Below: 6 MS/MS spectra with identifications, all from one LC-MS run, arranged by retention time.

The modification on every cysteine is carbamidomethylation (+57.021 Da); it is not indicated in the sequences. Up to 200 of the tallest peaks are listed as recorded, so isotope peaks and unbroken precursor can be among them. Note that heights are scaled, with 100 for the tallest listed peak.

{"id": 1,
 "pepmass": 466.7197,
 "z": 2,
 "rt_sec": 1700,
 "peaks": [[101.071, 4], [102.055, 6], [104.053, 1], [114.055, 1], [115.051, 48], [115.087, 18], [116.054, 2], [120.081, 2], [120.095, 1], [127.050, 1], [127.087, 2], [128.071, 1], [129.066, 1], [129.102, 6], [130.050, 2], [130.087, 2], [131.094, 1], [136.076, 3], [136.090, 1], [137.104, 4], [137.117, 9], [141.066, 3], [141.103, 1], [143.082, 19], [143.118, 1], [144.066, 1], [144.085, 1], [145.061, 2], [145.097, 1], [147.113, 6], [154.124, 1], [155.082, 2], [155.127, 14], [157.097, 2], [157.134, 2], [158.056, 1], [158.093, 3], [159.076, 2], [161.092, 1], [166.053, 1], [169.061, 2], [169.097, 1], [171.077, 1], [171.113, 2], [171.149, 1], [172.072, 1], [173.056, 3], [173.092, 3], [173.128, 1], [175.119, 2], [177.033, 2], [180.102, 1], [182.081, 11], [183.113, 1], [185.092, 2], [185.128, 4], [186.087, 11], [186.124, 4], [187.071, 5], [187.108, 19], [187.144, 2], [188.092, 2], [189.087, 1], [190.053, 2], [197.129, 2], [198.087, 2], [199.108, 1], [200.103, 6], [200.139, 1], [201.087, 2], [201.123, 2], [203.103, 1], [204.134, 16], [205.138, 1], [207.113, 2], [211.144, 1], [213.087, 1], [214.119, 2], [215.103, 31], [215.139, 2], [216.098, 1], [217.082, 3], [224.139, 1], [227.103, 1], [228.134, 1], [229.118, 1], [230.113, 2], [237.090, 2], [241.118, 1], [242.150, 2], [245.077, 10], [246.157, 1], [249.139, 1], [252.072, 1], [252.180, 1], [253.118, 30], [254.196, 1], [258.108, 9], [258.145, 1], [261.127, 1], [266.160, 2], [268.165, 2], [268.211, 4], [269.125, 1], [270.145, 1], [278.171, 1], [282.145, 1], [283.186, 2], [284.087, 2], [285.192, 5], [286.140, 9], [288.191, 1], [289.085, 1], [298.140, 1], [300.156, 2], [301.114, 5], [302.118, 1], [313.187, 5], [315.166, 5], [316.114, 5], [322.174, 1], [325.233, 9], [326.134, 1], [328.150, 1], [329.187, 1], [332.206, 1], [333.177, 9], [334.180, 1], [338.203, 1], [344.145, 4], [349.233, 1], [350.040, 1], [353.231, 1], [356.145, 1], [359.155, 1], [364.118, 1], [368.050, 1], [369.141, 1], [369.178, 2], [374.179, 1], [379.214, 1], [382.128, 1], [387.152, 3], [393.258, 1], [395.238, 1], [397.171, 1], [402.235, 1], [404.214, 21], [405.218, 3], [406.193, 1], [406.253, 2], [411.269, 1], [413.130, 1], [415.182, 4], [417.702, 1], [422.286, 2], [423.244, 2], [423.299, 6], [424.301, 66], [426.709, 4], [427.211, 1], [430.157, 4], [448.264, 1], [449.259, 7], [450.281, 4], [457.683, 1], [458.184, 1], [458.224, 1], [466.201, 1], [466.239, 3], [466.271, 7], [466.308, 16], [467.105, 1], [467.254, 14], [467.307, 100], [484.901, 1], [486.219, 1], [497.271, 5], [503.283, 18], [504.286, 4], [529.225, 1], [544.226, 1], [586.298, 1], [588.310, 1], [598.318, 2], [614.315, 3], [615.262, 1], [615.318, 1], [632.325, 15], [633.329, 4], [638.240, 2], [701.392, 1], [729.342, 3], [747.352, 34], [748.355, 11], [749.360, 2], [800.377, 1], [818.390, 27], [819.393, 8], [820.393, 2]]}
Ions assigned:
* 115.051 = b1
* 747.352 = y7
* 818.390 = y8
* 404.214 = y4
* 187.108 = y2-NH3
* 503.283 = y5
* 204.134 = y2
* 632.325 = y6
* 186.087 = b2
* 748.355 = y7 M+1
* 258.108 = internal AEG
* 333.177 = y3
* 819.393 = y8 M+1
* 102.055 = imm E
* 147.113 = y1
* 129.102 = y1-H2O
* 316.114 = internal ADE
* 301.114 = b3
* 315.166 = y3-H2O
* 504.286 = y5 M+1
* 430.157 = b4
* 633.329 = y6 M+1
* 415.182 = internal ADEV
* 344.145 = internal DEV
* 186.124 = y2-H2O
* 158.093 = a2
* 729.342 = y7-H2O
* 614.315 = y6-H2O
* 405.218 = y4 M+1
* 130.087 = y1-NH3
* 749.360 = y7 M+2
* 820.393 = y8 M+2
* 116.054 = b1 M+1
* 300.156 = internal EVA
* 800.377 = y8-H2O
* 529.225 = b5
* 334.180 = y3 M+1
* 374.179 = y7^2+
* 205.138 = y2 M+1
* 615.318 = y6-H2O M+1
* 302.118 = b3 M+1
* 282.145 = internal EVA-H2O
* 326.134 = internal DEV-H2O
Putative IDs:
* [Carbamyl]-AADEVAEGK, probability 0.99
Calculated monoisotopic mass: 931.4247 Da | Organism: Homo sapiens

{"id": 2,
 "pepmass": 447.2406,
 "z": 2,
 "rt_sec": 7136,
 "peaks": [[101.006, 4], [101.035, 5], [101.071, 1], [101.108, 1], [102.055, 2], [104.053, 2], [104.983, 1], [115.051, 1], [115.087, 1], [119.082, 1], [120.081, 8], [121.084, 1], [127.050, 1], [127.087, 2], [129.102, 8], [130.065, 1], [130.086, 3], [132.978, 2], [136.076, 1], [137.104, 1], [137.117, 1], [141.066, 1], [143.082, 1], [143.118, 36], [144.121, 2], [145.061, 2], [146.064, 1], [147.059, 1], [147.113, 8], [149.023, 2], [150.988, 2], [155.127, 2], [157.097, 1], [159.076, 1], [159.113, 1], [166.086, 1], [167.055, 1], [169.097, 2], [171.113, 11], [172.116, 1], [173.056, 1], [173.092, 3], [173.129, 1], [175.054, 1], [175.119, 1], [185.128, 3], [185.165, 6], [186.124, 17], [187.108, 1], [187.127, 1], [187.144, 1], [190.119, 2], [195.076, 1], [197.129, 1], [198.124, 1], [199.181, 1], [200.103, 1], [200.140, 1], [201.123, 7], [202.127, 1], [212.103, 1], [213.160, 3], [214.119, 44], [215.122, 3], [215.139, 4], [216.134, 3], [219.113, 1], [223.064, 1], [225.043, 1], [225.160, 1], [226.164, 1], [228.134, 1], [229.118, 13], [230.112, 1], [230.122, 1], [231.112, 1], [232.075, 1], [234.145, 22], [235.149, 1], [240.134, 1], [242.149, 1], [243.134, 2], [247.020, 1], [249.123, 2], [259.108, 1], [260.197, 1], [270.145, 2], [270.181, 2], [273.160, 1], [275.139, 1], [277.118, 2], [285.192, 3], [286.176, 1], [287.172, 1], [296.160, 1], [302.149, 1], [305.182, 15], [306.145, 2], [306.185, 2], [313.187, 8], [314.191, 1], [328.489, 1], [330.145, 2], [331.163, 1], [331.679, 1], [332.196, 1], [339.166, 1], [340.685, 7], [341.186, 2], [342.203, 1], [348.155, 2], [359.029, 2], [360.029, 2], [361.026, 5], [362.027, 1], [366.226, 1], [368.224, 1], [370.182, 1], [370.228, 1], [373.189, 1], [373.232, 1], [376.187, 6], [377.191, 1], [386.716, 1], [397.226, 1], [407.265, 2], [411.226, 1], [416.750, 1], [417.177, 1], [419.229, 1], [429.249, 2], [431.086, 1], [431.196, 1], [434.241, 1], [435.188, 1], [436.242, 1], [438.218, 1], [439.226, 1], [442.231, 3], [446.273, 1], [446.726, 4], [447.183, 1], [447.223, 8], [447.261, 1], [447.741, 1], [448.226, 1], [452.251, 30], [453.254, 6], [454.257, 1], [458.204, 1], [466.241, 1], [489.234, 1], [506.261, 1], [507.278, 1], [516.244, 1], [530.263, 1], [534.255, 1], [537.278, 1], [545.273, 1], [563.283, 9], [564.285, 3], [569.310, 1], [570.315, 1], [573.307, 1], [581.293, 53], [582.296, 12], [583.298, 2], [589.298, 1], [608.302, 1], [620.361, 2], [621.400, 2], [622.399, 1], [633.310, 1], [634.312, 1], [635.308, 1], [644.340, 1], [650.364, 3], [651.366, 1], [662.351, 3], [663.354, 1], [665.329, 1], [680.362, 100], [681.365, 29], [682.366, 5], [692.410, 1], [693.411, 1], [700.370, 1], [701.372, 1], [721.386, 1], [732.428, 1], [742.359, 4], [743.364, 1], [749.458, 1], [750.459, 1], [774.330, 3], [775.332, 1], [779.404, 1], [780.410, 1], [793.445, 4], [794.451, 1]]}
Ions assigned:
* 680.362 = y6
* 581.293 = y5
* 214.119 = b2
* 452.251 = y4
* 681.365 = y6 M+1
* 234.145 = y2
* 186.124 = a2
* 305.182 = y3
* 229.118 = internal VE
* 582.296 = y5 M+1
* 563.283 = y5-H2O
* 447.223 = internal VEFA
* 120.081 = imm F
* 147.113 = y1
* 313.187 = b3
* 129.102 = y1-H2O
* 340.685 = y6^2+
* 201.123 = internal VE-CO
* 376.187 = internal VEF
* 185.165 = internal IV-CO
* 453.254 = y4 M+1
* 101.035 = b1
* 682.366 = y6 M+2
* 793.445 = y7
* 216.134 = y2-H2O
* 130.086 = y1-NH3
* 662.351 = y6-H2O
* 442.231 = b4
* 215.122 = b2 M+1
* 285.192 = a3
* 564.285 = y5-H2O M+1
* 213.160 = internal IV
* 102.055 = imm E
* 277.118 = internal EF
* 341.186 = y6^2+ M+1
* 348.155 = internal EFA
* 330.145 = internal EFA-H2O
* 249.123 = internal EF-CO
* 306.185 = y3 M+1
* 306.145 = internal FAS
* 583.298 = y5 M+2
* 397.226 = y7^2+
* 435.188 = internal EFAS
* 235.149 = y2 M+1
* 794.451 = y7 M+1
* 287.172 = y3-H2O
* 434.241 = y4-H2O
* 219.113 = internal FA
* 663.354 = y6-H2O M+1
* 314.191 = b3 M+1
* 259.108 = internal EF-H2O
* 589.298 = b5
* 187.127 = a2 M+1
* 377.191 = internal VEF M+1
* 230.122 = internal VE M+1
* 448.226 = internal VEFA M+1
* 331.679 = y6-H2O^2+
* 121.084 = imm F M+1
* 101.108 = imm K
* 454.257 = y4 M+2
* 342.203 = internal IVE
* 159.076 = internal AS
* 202.127 = internal VE-CO M+1
* 141.066 = internal AS-H2O
Putative IDs:
* [Carbamyl]-GIVEFASK, probability 0.99
Calculated monoisotopic mass: 892.4654 Da | Organism: Homo sapiens

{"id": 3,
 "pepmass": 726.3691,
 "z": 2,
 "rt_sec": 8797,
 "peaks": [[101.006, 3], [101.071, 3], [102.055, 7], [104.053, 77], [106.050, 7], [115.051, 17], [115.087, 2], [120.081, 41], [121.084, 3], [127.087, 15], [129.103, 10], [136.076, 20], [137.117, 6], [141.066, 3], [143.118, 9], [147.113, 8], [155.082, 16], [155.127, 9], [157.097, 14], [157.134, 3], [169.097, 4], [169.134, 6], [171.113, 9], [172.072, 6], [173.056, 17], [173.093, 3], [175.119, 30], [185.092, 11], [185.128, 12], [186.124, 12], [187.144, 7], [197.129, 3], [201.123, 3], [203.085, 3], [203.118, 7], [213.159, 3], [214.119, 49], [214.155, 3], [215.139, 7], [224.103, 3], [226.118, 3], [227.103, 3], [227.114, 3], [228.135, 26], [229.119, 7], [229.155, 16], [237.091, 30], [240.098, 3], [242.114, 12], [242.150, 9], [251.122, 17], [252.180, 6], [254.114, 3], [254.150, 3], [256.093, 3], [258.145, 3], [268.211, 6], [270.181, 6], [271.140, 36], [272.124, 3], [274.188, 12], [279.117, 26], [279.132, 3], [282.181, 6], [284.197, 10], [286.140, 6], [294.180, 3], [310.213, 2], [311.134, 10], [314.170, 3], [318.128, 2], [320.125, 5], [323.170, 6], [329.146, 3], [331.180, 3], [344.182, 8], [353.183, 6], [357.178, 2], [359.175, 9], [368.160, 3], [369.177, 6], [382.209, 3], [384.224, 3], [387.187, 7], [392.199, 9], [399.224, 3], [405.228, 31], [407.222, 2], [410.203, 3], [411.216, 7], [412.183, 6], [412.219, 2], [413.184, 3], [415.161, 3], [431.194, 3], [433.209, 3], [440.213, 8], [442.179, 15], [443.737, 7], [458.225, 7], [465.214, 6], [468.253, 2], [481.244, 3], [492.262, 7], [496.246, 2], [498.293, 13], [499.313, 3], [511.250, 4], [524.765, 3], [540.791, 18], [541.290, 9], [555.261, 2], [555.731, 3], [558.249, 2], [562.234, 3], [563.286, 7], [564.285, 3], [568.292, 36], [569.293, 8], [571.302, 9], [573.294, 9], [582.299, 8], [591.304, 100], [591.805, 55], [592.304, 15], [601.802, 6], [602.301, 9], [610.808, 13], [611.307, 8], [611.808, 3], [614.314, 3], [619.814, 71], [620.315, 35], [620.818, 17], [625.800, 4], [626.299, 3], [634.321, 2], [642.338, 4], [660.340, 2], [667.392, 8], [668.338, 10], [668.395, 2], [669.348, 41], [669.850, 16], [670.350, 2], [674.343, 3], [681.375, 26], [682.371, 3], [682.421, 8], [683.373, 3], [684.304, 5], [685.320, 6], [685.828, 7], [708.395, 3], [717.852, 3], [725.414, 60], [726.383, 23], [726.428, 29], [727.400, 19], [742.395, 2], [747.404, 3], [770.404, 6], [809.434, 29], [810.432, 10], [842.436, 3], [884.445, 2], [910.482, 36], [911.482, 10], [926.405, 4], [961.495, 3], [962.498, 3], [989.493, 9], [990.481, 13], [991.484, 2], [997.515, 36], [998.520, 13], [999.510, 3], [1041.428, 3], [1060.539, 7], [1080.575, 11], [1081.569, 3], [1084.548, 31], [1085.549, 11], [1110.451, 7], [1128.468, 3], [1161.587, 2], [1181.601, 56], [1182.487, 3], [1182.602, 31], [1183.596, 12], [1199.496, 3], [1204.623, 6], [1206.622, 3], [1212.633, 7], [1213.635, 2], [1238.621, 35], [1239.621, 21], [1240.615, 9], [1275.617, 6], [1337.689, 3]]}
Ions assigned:
* 591.304 = y10^2+
* 104.053 = imm M
* 619.814 = y11^2+
* 1181.601 = y10
* 591.805 = y10^2+ M+1
* 214.119 = b2
* 669.348 = y12^2+
* 271.140 = b3
* 568.292 = y4
* 910.482 = y7
* 997.515 = y8
* 1238.621 = y11
* 620.315 = y11^2+ M+1
* 1182.602 = y10 M+1
* 405.228 = y3
* 1084.548 = y9
* 175.119 = y1
* 809.434 = y6
* 681.375 = y5
* 1239.621 = y11 M+1
* 136.076 = imm Y
* 115.051 = b1
* 620.818 = y11^2+ M+2
* 155.082 = internal GP
* 669.850 = y12^2+ M+1
* 592.304 = y10^2+ M+2
* 127.087 = internal GP-CO
* 157.097 = internal VG
* 610.808 = y11-H2O^2+
* 998.520 = y8 M+1
* 274.188 = y2
* 1183.596 = y10 M+2
* 242.114 = internal GPS
* 186.124 = a2
* 185.092 = internal PS
* 1085.549 = y9 M+1
* 911.482 = y7 M+1
* 810.432 = y6 M+1
* 129.103 = internal VG-CO
* 242.150 = internal QL
* 1240.615 = y11 M+2
* 611.307 = y11-H2O^2+ M+1
* 582.299 = y10-H2O^2+
* 569.293 = y4 M+1
* 254.114 = internal PSS-H2O
* 329.146 = internal GPSS
* 101.071 = imm Q
* 224.103 = internal GPS-H2O
* 254.150 = internal VGP
* 214.155 = internal QL-CO
* 611.808 = y11-H2O^2+ M+2
* 614.314 = internal PSSTQL
* 272.124 = internal PSS
* 717.852 = precursor-NH3^2+
* 1337.689 = y12
* 884.445 = b9
* 670.350 = y12^2+ M+2
* 660.340 = y12-H2O^2+
Putative IDs:
* [Carbamyl]-AVGPSSTQLYMVR, probability 0.99
Calculated monoisotopic mass: 1450.7238 Da | Organism: Homo sapiens

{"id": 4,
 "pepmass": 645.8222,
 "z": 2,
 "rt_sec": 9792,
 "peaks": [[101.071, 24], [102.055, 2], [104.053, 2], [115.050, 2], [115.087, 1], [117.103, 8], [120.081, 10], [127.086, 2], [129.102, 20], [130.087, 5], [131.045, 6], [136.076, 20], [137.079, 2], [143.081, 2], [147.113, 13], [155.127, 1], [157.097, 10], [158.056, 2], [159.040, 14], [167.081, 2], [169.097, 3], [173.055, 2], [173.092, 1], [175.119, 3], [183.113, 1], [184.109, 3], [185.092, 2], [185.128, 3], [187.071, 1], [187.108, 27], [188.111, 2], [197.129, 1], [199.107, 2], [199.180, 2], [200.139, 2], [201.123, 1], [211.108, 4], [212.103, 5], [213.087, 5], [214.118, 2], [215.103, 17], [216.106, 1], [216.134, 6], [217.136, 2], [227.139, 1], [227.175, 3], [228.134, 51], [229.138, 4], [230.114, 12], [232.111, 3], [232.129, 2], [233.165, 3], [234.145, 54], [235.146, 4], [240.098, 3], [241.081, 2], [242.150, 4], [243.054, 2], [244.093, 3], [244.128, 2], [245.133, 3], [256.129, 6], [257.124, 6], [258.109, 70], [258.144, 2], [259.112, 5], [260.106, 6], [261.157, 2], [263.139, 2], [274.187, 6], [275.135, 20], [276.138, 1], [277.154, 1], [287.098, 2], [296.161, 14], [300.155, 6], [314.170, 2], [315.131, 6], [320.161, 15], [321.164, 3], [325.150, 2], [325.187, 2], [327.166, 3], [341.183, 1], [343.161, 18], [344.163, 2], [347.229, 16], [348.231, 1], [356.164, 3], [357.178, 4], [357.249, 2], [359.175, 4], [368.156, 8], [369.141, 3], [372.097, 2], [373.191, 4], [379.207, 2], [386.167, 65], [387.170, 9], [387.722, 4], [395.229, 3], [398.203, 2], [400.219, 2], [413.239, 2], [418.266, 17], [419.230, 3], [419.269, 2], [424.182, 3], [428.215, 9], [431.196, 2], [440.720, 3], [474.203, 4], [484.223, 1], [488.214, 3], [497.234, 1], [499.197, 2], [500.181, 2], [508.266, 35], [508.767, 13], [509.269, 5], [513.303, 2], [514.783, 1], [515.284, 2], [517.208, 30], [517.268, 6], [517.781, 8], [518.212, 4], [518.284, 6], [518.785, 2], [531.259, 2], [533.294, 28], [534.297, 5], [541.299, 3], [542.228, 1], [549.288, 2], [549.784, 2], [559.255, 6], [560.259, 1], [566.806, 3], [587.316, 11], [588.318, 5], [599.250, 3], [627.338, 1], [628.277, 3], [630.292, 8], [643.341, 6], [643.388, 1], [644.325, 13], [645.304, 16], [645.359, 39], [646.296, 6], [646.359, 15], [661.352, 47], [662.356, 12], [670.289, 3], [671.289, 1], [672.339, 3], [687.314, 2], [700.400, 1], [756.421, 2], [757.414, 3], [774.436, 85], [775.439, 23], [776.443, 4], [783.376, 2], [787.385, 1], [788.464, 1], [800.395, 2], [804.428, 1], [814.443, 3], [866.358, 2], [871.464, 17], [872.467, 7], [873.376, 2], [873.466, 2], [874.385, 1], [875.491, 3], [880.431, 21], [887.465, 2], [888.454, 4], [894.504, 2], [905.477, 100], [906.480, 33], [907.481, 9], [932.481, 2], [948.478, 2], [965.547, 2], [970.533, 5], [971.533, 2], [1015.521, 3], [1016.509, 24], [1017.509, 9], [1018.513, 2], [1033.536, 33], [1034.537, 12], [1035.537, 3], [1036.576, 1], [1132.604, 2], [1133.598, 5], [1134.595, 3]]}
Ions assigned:
* 905.477 = y8
* 774.436 = y7
* 258.109 = b2
* 386.167 = b3
* 234.145 = y2
* 228.134 = internal VQ
* 661.352 = y6
* 508.266 = y9-H2O^2+
* 1033.536 = y9
* 906.480 = y8 M+1
* 517.208 = b4
* 533.294 = y5
* 1016.509 = y9-NH3
* 101.071 = imm Q
* 775.439 = y7 M+1
* 129.102 = y1-H2O
* 418.266 = y4
* 347.229 = y3
* 159.040 = b1
* 508.767 = y9-H2O^2+ M+1
* 147.113 = y1
* 662.356 = y6 M+1
* 230.114 = a2
* 1034.537 = y9 M+1
* 1017.509 = y9-NH3 M+1
* 387.170 = b3 M+1
* 428.215 = internal LQDA
* 907.481 = y8 M+2
* 630.292 = b5
* 368.156 = b3-H2O
* 643.341 = y6-H2O
* 517.268 = y9^2+
* 300.155 = internal DAI
* 260.106 = internal QM
* 216.134 = y2-H2O
* 131.045 = a1
* 315.131 = internal QDA
* 130.087 = y1-NH3
* 509.269 = y9-H2O^2+ M+2
* 534.297 = y5 M+1
* 259.112 = b2 M+1
* 242.150 = internal LQ
* 359.175 = internal VQM
* 235.146 = y2 M+1
* 518.212 = b4 M+1
* 387.722 = y7^2+
* 373.191 = internal QML
* 776.443 = y7 M+2
* 888.454 = y8-NH3
* 229.138 = internal VQ M+1
* 357.178 = internal LQD
* 185.128 = internal AI
* 1015.521 = y9-H2O
* 232.111 = internal QM-CO
* 757.414 = y7-NH3
* 369.141 = b3-NH3
* 1035.537 = y9 M+2
* 488.214 = internal MLQD
* 244.093 = internal QD
* 240.098 = b2-H2O
* 566.806 = y10^2+
* 245.133 = internal ML
* 515.284 = y5-H2O
* 887.465 = y8-H2O
* 419.269 = y4 M+1
* 499.197 = b4-H2O
* 200.139 = internal VQ-CO
* 1132.604 = y10
* 217.136 = internal ML-CO
* 104.053 = imm M
* 756.421 = y7-H2O
* 873.376 = b7
* 1018.513 = y9-NH3 M+2
* 379.207 = y7-NH3^2+
* 258.144 = y5-H2O^2+
* 500.181 = b4-NH3
* 187.071 = internal DA
* 183.113 = internal IS-H2O
* 348.231 = y3 M+1
* 874.385 = b7 M+1
* 201.123 = internal IS
Putative IDs:
* [Carbamyl]-DVQMLQDAISK, probability 0.99
Calculated monoisotopic mass: 1289.6286 Da | Organism: Homo sapiens

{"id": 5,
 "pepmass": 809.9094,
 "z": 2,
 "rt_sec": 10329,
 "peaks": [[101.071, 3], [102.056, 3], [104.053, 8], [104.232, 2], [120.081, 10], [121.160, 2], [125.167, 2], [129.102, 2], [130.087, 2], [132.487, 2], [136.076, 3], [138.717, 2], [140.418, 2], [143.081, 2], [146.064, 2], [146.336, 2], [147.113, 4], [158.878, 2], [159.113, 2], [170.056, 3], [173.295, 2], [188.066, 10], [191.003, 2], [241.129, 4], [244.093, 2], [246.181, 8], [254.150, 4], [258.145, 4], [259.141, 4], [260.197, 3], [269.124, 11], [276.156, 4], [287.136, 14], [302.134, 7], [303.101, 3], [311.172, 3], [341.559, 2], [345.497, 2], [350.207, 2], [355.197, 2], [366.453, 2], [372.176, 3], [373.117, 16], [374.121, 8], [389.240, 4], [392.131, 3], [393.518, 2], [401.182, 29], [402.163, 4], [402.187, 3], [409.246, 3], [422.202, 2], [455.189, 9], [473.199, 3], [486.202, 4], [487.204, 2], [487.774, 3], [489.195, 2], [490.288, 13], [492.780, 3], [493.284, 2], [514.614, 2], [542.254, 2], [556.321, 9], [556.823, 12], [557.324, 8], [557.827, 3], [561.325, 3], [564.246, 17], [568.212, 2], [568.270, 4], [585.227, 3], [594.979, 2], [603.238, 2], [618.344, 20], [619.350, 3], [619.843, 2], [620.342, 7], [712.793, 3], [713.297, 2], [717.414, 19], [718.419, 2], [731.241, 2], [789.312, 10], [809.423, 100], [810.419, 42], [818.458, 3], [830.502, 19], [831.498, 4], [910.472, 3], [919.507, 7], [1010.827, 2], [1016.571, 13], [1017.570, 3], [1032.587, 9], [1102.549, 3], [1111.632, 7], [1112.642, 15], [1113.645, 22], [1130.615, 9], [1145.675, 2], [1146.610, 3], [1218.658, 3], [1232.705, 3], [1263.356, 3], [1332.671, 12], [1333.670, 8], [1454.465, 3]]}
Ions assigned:
* 618.344 = y6
* 717.414 = y7
* 830.502 = y8
* 287.136 = b3
* 1016.571 = y9
* 490.288 = y4
* 1332.671 = y12
* 269.124 = b3-H2O
* 789.312 = b7
* 188.066 = b2
* 1130.615 = y10
* 1333.670 = y12 M+1
* 302.134 = internal SVD
* 259.141 = a3
* 389.240 = y3
* 402.163 = b4
* 258.145 = y2-H2O
* 147.113 = y1
* 276.156 = y2
* 831.498 = y8 M+1
* 1017.570 = y9 M+1
* 619.350 = y6 M+1
* 102.056 = imm E
* 585.227 = b6-H2O
* 561.325 = y5
* 170.056 = b2-H2O
* 129.102 = y1-H2O
* 489.195 = b5
* 718.419 = y7 M+1
* 130.087 = y1-NH3
* 603.238 = b6
* 350.207 = y7-H2O^2+
Putative IDs:
* [Carbamyl]-GSVDSNWIVGATLEK, probability 0.99
Calculated monoisotopic mass: 1617.7999 Da | Organism: Homo sapiens

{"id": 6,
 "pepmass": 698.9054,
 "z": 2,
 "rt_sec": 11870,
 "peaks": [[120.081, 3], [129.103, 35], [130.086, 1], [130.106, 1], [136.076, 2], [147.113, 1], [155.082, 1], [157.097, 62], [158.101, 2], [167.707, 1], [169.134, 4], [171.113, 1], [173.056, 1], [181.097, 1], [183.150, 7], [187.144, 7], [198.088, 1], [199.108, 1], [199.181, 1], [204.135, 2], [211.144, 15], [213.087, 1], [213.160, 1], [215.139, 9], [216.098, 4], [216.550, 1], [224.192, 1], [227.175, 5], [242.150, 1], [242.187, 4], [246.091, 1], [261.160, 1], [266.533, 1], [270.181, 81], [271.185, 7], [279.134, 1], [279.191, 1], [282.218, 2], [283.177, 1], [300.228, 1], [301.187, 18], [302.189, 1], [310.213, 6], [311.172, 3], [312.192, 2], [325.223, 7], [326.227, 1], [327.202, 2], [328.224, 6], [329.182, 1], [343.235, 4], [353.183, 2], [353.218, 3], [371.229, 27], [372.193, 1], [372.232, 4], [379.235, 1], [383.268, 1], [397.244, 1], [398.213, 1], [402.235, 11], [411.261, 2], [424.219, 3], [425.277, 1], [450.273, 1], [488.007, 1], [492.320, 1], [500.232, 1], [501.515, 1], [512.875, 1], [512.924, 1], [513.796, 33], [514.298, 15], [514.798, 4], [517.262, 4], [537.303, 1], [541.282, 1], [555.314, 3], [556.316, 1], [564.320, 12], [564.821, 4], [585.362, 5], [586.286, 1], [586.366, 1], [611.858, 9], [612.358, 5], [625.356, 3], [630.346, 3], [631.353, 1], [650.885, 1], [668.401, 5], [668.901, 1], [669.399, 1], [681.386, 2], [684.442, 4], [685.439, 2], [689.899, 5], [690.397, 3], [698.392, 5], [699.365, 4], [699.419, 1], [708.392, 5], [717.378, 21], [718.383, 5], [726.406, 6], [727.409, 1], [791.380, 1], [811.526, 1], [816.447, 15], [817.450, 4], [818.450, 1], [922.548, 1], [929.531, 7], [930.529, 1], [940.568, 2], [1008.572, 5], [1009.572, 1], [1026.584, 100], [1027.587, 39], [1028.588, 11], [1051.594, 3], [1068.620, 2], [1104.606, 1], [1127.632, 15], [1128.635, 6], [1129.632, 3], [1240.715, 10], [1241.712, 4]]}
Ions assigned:
* 1026.584 = y10
* 270.181 = b2
* 157.097 = b1
* 1027.587 = y10 M+1
* 129.103 = a1
* 513.796 = y10^2+
* 371.229 = b3
* 717.378 = y7
* 301.187 = y3
* 514.298 = y10^2+ M+1
* 816.447 = y8
* 1127.632 = y11
* 211.144 = internal PL
* 564.320 = y11^2+
* 1028.588 = y10 M+2
* 402.235 = y4
* 1240.715 = y12
* 611.858 = y12-H2O^2+
* 215.139 = internal LT
* 183.150 = internal PL-CO
* 187.144 = internal LT-CO
* 929.531 = y9
* 271.185 = b2 M+1
* 310.213 = internal PLV
* 1128.635 = y11 M+1
* 689.899 = precursor-H2O^2+
* 718.383 = y7 M+1
* 612.358 = y12-H2O^2+ M+1
* 1008.572 = y10-H2O
* 343.235 = a3
* 517.262 = y5
* 564.821 = y11^2+ M+1
* 514.798 = y10^2+ M+2
* 1241.712 = y12 M+1
* 242.187 = a2
* 817.450 = y8 M+1
* 372.232 = b3 M+1
* 630.346 = y6
* 353.218 = b3-H2O
* 555.314 = y11-H2O^2+
* 625.356 = internal PLVSLD
* 1129.632 = y11 M+2
* 690.397 = precursor-H2O^2+ M+1
* 204.135 = y2
* 158.101 = b1 M+1
* 312.192 = internal LTP
* 411.261 = internal TPLV
* 1009.572 = y10-H2O M+1
* 171.113 = internal TP-CO
* 930.529 = y9 M+1
* 283.177 = y3-H2O
* 130.106 = a1 M+1
* 213.160 = internal LV
* 631.353 = y6 M+1
* 425.277 = internal LTPL
* 199.108 = internal TP
* 155.082 = internal PG
* 147.113 = y1
* 818.450 = y8 M+2
* 450.273 = b4-H2O
* 397.244 = internal PLVS
* 500.232 = y5-NH3
* 181.097 = internal TP-H2O
* 302.189 = y3 M+1
* 130.086 = y1-NH3
Putative IDs:
* [Carbamyl]-ILTPLVSLDTPGK, probability 0.99
Calculated monoisotopic mass: 1395.7973 Da | Organism: Homo sapiens

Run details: Species: Homo sapiens. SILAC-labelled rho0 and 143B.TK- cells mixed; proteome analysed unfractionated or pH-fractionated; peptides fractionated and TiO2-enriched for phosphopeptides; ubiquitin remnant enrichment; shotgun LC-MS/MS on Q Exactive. The sample: material: cells; strain: 143B.TK- and its rho0 derivative (mixed); method: SILAC labelling, Q Exactive; silac mix: rho0 cells versus parental 143B.TK- cells. The peptides come from proteins digested with trypsin. Precursor fragmentation: HCD.